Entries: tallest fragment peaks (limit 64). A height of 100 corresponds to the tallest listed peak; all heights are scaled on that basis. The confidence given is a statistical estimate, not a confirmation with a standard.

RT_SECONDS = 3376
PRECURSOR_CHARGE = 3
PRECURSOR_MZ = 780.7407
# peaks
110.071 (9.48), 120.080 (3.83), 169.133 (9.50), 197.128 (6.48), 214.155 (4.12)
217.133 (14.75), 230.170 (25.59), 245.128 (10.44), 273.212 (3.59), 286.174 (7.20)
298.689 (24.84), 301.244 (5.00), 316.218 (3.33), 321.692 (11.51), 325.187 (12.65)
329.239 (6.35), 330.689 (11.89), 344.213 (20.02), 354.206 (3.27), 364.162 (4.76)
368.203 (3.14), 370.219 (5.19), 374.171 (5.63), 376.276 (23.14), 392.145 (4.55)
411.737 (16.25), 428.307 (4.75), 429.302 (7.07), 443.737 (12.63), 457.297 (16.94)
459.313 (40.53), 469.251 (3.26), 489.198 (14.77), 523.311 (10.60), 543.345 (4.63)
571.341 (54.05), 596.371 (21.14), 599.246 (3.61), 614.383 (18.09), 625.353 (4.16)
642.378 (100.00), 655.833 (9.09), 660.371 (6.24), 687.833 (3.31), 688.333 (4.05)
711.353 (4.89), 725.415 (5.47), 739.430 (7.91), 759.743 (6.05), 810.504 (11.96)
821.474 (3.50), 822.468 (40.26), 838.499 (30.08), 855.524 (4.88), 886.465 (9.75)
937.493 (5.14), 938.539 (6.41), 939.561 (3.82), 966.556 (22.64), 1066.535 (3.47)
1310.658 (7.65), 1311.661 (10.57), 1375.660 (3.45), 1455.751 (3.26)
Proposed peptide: (+229.16)-NLNAPVQPFEDPEHM(+15.99)K(+229.16) [99%]
Mods: a TMT 6/10/11-plex tag on the N-terminus, oxidation on M15 and a TMT 6/10/11-plex tag on K16; Formula: C98[13C]8H164N24[15N]2O31S; Monoisotopic mass: 2339.1986 Da; Mass error: +0.7 ppm; Backbone bonds with an ion: 11 of 15; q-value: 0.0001; Residues the ladder does not order: P8-D11, P12-E13
Peaks accounted for: y_1 (376.276) | y_2 (523.311) | y_3 (660.371) | y_3²⁺ (330.689) | y_5 (886.465) | y_5²⁺ (443.737) | y_9²⁺ (687.833) | b_1 (344.213) | b_2 (457.297) | b_3 (571.341) | b_4 (642.378) | b_5 (739.430) | b_6 (838.499) | b_7 (966.556) | y_2-CH4SO (459.313) | y_3-CH4SO (596.371) | y_3-CH4SO²⁺ (298.689) | y_4-CH4SO (725.415) | y_5-CH4SO (822.468) | y_5-CH4SO²⁺ (411.737) | y_6-CH4SO (937.493) | y_7-CH4SO (1066.535) | y_9-CH4SO (1310.658) | y_9-CH4SO²⁺ (655.833) | b_4-NH3 (625.353) | b_6-NH3 (821.474) | a_1 (316.218) | a_2 (429.302) | a_3 (543.345) | a_4 (614.383) | a_6 (810.504) | int(PV-CO) (169.133) | int(PV) (197.128) | int(PF-CO) (217.133) | int(PF) (245.128) | int(PVQ) (325.187) | int(PEH) (364.162) | int(PFE) (374.171) | int(FED) (392.145) | int(PFED) (489.198) | imm(H) (110.071) | imm(F) (120.080) | whole tag (230.170) | y_9²⁺ iso1 (688.333) | y_9-CH4SO iso1 (1311.661)

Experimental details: Species listed for the study: Homo sapiens and Mus musculus. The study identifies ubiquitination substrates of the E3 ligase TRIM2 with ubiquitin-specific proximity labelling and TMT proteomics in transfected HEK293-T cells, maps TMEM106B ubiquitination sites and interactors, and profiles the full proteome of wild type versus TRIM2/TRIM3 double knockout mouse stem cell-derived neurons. Peptides were generated by digestion with trypsin. The spectra were recorded with HCD fragmentation.